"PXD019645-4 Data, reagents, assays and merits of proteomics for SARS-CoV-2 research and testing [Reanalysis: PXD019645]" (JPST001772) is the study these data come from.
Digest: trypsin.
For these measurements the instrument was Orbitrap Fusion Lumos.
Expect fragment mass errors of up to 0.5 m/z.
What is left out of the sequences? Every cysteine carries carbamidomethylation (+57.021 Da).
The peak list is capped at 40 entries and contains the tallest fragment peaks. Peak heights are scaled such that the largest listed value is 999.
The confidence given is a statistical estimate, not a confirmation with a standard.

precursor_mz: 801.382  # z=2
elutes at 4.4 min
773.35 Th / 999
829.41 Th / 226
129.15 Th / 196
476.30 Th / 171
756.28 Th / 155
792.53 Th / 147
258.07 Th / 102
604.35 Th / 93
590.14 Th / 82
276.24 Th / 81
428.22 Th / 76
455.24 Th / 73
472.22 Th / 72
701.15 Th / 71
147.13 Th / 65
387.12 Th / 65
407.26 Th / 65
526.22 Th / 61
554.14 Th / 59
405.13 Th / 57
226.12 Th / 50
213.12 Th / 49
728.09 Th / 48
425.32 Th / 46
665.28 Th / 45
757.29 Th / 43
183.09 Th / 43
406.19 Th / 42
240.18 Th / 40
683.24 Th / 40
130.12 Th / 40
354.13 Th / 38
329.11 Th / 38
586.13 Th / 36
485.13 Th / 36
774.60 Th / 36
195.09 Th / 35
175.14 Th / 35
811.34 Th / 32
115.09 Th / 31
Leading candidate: RGEEWDPQKAEEK
Reliability: 99%
Chemical formula: C68H104N20O25 | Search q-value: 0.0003 | Order taken from the database: R1-E4, W5-D6, P7-Q8
Fragment ions: 147.13 is y1; 276.24 is y2; 405.13 is y3; 476.30 is y4; 604.35 is y5; 829.41 is y7; 472.22 is b4; 773.35 is b6; 258.07 is y2-H2O; 455.24 is b4-NH3; 756.28 is b6-NH3; 129.15 is a1 or y1-H2O; 792.53 is prec-H2O 2+; 757.29 is b6-NH3 M+1